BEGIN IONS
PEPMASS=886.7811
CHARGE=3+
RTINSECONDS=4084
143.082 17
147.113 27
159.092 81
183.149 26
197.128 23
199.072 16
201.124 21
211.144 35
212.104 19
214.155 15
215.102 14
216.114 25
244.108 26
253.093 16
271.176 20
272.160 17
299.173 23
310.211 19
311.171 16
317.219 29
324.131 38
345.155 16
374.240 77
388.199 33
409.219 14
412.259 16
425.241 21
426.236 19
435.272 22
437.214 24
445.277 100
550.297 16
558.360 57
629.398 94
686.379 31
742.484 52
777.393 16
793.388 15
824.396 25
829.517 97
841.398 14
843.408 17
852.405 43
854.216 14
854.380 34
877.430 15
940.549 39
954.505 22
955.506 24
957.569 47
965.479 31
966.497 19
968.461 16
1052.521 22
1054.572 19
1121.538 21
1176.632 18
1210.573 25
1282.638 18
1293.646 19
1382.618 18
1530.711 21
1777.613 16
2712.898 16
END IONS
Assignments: 147.113 is y1 +K; 317.219 is y3 +GI; 374.240 is y4 +G; 445.277 is y5 +A; 558.360 is y6 +L; 629.398 is y7 +A; 742.484 is y8 +L; 829.517 is y9 +S; 957.569 is y10 +Q; 852.405 is b8; 965.479 is b9 +I; 1052.521 is b10 +S; 1210.573 is b12 +SA; 1382.618 is b14 +GD; 271.176 is y6-17^2; 940.549 is y10-17; 212.104 is b3-18; 1121.538 is b11-18; 201.124 is int(IS); 216.114 is int(GW-28); 244.108 is int(GW); 253.093 is int(DH); 272.160 is int(SLA); 299.173 is int(LAGG); 324.131 is int(ADH); 345.155 is int(TGW); 437.214 is int(LADH); 159.092 is immonium W
Match: ATGWLADHISSAGDTSMQSLALAGGIK [0.99]
Theoretical neutral mass: 2657.3119 Da | Bonds covered: 14 of 26 | Protein match: Arsenical-resistance protein 2 (MMYC01_205954, A0A175W217) | Position in protein: 111-137 | Species: Madurella mycetomatis | Order not shown by the fragments: A1-H8, S11-A12, G13-D14, T15-M17, G25-I26

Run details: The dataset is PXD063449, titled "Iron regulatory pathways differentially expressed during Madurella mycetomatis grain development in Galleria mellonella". Species: Madurella mycetomatis. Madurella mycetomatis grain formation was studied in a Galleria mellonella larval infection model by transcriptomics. Sample details: strain: MM55; material: mycelia; treatment: iron limitation; time: 7 days; medium: iron-deplete yeast nitrogen base with glucose and glutamine, pH 6.5; extract: SDS lysate, FASP tryptic digest. Proteins were proteolysed with trypsin. Instrument: Q Exactive (fragmentation by HCD).